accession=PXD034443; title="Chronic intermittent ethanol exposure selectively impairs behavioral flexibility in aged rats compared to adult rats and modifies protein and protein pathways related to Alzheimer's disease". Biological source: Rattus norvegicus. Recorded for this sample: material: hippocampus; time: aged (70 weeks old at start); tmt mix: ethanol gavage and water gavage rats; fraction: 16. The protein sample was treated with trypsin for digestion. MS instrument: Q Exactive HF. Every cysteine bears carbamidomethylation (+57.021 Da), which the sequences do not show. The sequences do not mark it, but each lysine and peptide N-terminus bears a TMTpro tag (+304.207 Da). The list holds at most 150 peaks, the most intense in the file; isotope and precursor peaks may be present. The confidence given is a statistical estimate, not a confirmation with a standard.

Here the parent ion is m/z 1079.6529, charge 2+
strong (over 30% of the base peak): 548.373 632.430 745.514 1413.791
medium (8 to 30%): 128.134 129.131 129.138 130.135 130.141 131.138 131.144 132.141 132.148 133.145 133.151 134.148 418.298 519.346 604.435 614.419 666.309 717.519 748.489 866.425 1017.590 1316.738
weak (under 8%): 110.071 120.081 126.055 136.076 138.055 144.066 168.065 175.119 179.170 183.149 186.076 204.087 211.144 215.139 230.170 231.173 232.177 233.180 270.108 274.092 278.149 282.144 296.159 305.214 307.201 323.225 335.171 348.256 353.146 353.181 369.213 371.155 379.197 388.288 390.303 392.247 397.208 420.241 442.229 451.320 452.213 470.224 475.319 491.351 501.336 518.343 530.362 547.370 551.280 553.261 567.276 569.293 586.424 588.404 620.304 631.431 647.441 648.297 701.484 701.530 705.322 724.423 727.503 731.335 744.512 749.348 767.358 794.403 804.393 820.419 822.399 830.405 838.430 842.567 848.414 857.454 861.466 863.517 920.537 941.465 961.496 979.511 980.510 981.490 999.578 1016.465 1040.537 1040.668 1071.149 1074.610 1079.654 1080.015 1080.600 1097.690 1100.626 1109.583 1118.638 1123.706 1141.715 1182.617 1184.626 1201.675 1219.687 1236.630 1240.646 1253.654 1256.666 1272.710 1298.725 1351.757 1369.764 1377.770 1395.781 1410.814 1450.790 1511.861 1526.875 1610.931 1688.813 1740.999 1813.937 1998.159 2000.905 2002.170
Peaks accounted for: 128.134 is tag reporter, 129.131 is tag reporter, 129.138 is tag reporter, 130.135 is tag reporter, 130.141 is tag reporter, 131.138 is tag reporter, 131.144 is tag reporter, 132.141 is tag reporter, 132.148 is tag reporter, 133.145 is tag reporter, 133.151 is tag reporter, 134.148 is tag reporter, 183.149 is internal LP-CO, 211.144 is internal LP, 215.139 is internal TL, 270.108 is internal PGD, 278.149 is internal PPT-H2O, 296.159 is internal PPT, 305.214 is whole tag, 371.155 is internal TPGD, 390.303 is a1, 397.208 is internal PPTT, 418.298 is b1, 451.320 is y1, 470.224 is internal PGDTV, 491.351 is a2, 501.336 is b2-H2O, 519.346 is b2, 530.362 is y2-H2O, 548.373 is y2, 551.280 is internal PPTTPG, 567.276 is internal PGDTVP, 604.435 is a3, 614.419 is b3-H2O, 632.430 is b3, 647.441 is y3, 717.519 is a4, 727.503 is b4-H2O, 745.514 is b4, 748.489 is y4, 842.567 is b5, 863.517 is y5, 920.537 is y6, 999.578 is y7-H2O, 1017.590 is y7, 1040.668 is b7, 1079.654 is precursor 2+, 1100.626 is y8-H2O, 1118.638 is y8, 1123.706 is b8-H2O, 1141.715 is b8, 1201.675 is y9-H2O, 1219.687 is y9, 1298.725 is y10-H2O, 1316.738 is y10, 1395.781 is y11-H2O, 1410.814 is b11, 1413.791 is y11, 1511.861 is b12, 1526.875 is y12, 1610.931 is b13, 1740.999 is y14
Possible peptides:
- LTLLPPTTPGDTVPK (99%)
Mods: only the fixed ones
Formula: C87[13C]14H170N18[15N]4O28
Precursor mass error: +0.3 ppm
Cleavages seen: 14 of 14
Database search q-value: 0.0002
Organism: Rattus norvegicus
Order not fixed by the main ion series: none